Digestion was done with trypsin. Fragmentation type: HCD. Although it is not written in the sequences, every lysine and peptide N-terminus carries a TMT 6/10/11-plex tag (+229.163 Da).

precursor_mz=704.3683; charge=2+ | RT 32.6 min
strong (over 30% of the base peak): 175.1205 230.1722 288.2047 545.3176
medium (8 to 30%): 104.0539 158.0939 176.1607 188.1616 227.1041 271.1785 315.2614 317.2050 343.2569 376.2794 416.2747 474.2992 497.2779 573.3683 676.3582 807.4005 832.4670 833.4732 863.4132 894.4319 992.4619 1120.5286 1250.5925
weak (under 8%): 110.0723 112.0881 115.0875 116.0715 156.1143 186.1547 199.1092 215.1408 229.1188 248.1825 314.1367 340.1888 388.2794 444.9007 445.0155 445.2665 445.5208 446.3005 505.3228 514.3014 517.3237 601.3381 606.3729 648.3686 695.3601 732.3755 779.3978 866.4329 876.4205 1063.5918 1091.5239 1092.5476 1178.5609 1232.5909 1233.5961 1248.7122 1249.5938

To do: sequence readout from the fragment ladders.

Precursor at m/z 704.3683 and 2+, hence neutral mass 1406.722 Da.

y ions read from the C-terminal end; the starting point is water plus a proton (19.018):
y1 175.1205: +156.1027 = R
y2 288.2047: +113.0842 = L/I
y4 514.3014: +226.0967 = maybe E + P; order not shown
y5 601.3381: +87.0367 = S
y6 732.3755: +131.0374 = M
y7 863.4132: +131.0377 = M
y8 992.4619: +129.0487 = E
y9 1091.5239: +99.0620 = V
Intact peptide (MH+) less the final y ion: 316.21 = S with the terminal +229.16

b ions: N-terminus first, starting mass one proton (1.007):
b1 317.2050: +316.1977 = S with the terminal +229.16
b2 416.2747: +99.0697 = V
b3 545.3176: +129.0429 = E
b4 676.3582: +131.0406 = M
b5 807.4005: +131.0423 = M
b6 894.4319: +87.0314 = S
b8 1120.5286: +226.0967 = maybe E + P; order not shown
Last b -> MH+ - H2O (whole peptide): 269.19 = maybe L/I + R; order not shown

From these steps alone: SVEMMS<226.0967>LR. Read L as L or I.

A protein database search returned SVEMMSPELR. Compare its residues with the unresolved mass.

PE accounts for the 226.0967 gap (calc. 226.095).
Its calculated mass is 1406.710 Da, and the precursor gives 1406.722.

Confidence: very strong
Assigned peaks: 104.0539 = imm(M); 112.0881 = imm(R-NH3); 158.0939 = y1-NH3; 175.1205 = y1; 199.1092 = int(PE-CO); 227.1041 = int(PE); 229.1188 = int(VE); 230.1722 = intact tag; 271.1785 = y2-NH3; 288.2047 = y2; 314.1367 = int(SPE); 317.2050 = b1; 340.1888 = int(PEL); 388.2794 = a2; 416.2747 = b2; 497.2779 = y4-NH3; 514.3014 = y4; 517.3237 = a3; 545.3176 = b3; 601.3381 = y5; 676.3582 = b4; 695.3601 = precursor-H2O²⁺; 732.3755 = y6; 807.4005 = b5; 863.4132 = y7; 866.4329 = a6; 876.4205 = b6-H2O; 894.4319 = b6; 992.4619 = y8; 1091.5239 = y9; 1120.5286 = b8